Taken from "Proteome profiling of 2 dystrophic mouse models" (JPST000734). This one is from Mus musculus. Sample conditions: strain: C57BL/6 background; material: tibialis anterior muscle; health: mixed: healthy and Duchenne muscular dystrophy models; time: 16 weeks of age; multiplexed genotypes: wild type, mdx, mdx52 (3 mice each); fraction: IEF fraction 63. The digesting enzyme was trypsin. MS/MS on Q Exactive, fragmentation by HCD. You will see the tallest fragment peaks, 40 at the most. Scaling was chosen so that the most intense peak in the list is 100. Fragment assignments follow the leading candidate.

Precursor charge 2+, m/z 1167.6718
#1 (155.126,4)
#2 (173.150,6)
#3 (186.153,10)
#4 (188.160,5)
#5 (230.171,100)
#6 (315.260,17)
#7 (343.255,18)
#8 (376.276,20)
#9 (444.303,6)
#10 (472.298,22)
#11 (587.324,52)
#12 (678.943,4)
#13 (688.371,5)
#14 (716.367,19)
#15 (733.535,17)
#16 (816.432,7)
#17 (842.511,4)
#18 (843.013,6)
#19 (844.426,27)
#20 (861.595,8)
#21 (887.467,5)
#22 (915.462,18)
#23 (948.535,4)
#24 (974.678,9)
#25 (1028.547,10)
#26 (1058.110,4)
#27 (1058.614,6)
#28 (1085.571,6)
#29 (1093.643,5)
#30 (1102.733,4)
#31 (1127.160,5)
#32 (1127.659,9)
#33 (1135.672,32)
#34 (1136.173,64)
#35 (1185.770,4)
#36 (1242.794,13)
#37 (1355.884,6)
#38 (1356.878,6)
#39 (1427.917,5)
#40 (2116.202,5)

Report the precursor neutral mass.
Applying (m/z − 1.00728) × 2 yields 2333.329 Da.

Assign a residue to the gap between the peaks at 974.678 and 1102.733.
The gap amounts to 128.055; the matching residue is glutamine (Q) at residue mass 128.059.

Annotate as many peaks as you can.
230.171 -> tag ion | 1136.173 -> parent-CH4SO++ 13C | 587.324 -> b3 | 1135.672 -> parent-CH4SO++ | 844.426 -> b5 | 472.298 -> b2 | 376.276 -> y1 | 716.367 -> b4 | 915.462 -> b6 | 343.255 -> b1 | 733.535 -> y2 | 315.260 -> a1 | 1242.794 -> y7-CH4SO | 1028.547 -> b7 | 974.678 -> y4 | 861.595 -> y3 | 816.432 -> a5 | 444.303 -> a2 | 1356.878 -> y8-CH4SO 13C | 1355.884 -> y8-CH4SO | 1085.571 -> b8 | 887.467 -> a6 | 688.371 -> a4 | 1185.770 -> y6-CH4SO | 1102.733 -> y5

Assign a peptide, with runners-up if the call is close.
[+229.1629]-IEDEQALGM[+15.9949]QLQK[+229.1629]K[+229.1629]
Confidence in the match: almost certain, 99%
Not ruled out: none